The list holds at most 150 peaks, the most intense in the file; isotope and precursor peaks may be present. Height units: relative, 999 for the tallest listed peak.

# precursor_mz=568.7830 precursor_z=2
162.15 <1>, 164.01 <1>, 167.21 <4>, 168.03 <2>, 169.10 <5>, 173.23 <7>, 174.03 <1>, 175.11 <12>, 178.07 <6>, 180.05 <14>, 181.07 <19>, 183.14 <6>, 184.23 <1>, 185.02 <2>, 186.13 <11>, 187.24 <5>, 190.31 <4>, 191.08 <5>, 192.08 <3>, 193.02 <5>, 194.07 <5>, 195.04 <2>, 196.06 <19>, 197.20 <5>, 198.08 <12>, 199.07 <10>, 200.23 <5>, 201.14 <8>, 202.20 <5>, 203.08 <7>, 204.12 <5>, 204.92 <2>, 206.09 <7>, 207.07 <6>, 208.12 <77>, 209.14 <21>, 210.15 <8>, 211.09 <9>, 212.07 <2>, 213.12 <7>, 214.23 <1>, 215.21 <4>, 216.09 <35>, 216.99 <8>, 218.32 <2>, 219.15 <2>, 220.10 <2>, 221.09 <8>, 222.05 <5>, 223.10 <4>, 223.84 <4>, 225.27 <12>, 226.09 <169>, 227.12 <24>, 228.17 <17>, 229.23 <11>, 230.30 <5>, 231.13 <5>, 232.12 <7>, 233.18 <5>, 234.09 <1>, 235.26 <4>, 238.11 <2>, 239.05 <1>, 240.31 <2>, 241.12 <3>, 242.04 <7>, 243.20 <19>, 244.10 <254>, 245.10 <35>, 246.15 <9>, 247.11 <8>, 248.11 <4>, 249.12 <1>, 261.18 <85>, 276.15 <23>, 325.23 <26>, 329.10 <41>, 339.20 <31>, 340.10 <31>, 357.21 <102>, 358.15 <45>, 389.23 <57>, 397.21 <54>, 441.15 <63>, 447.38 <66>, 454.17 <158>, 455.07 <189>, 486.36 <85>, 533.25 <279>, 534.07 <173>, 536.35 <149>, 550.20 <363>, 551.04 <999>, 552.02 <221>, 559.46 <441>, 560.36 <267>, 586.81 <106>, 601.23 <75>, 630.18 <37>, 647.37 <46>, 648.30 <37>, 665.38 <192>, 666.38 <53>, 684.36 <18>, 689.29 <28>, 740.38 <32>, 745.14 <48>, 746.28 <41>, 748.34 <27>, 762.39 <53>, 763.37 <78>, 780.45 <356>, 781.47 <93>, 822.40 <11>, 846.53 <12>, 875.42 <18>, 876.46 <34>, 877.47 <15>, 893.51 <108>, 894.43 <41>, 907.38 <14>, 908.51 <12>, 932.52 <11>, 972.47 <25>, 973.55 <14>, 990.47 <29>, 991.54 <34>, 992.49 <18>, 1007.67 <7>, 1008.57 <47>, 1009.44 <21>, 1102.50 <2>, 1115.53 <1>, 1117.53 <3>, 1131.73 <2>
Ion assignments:
* 216.09 = a2
* 226.09 = b2-18
* 244.10 = b2
* 261.18 = y2
* 339.20 = b3-18
* 340.10 = b3-17
* 357.21 = b3
* 389.23 = y3
* 447.38 = y7(2+)
* 454.17 = b4-18
* 536.35 = y4
* 559.46 = precursor-18(2+)
* 601.23 = b5
* 647.37 = y5-18
* 665.38 = y5
* 666.38 = y5+i
* 748.34 = b6
* 762.39 = y6-18
* 763.37 = y6-17
* 780.45 = y6
* 781.47 = y6+i
* 893.51 = y7
* 894.43 = y7+i
* 972.47 = b8-18
* 973.55 = b8-18+i
* 990.47 = b8
Best match: S[Formyl]QLDEFKNK
Certainty: toss-up
Lower-ranked matches: [Formyl]-SQLDEFKNK (long shot)
From protein: SWI/SNF global transcription activator complex subunit SWP82 (SWP82, P43554)
Position in protein: 510-518
Taxon: Saccharomyces cerevisiae

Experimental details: Source species: Saccharomyces cerevisiae. The study asks whether the histone H3K4 methyltransferase complex SET1C/COMPASS interacts with and methylates the SWI/SNF remodeler subunit Snf2 in vivo. GFP-tagged Snf2 was affinity-purified with GFP nanobodies from wild-type and set1 deletion yeast strains (three biological replicates each, plus untagged controls), and co-purifying proteins and modifications were identified by LC-MS/MS. Experimental condition: material: Snf2-GFP affinity purification; extract: GFP nanobody pull-down, in-gel trypsin digest. The digestion used trypsin. Acquired on Orbitrap Fusion. Fragments were measured at unit resolution, so match them within 0.5 m/z.